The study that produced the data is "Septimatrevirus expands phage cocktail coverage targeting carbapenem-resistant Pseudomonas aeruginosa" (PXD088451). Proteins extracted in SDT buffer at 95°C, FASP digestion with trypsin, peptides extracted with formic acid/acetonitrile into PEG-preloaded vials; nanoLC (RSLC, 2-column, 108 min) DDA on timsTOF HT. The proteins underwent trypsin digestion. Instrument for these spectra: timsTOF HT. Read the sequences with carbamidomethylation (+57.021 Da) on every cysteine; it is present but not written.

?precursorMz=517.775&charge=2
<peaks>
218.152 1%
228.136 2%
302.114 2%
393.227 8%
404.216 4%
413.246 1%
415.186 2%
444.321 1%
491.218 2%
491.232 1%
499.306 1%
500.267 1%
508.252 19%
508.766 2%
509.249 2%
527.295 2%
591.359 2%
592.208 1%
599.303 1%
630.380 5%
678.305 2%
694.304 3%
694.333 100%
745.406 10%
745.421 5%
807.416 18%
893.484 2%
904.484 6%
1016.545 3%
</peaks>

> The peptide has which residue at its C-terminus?
Arginine, written R.

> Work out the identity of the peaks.
y3 +FAR: 393.227
y4 +D: 508.252
y5 +W: 694.333
y6 +I: 807.416
y6++: 404.216
b3 +GGL: 228.136
b5 +IW: 527.295
y4-NH3: 491.218
a5: 499.306
p-H2O++: 508.766
internal WD: 302.114

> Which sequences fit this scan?
GGLIWDFAR
Chance of being right: 99%

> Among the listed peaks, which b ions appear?
b3 and b5.

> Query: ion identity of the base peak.
The signal at m/z 694.333 is annotated y5: the last 5 residues (WDFAR), charge 1+.

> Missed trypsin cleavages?
None.

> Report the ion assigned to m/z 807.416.
The peak at m/z 807.416 comes from y6, that is, the last 6 residues (IWDFAR), charge 1+.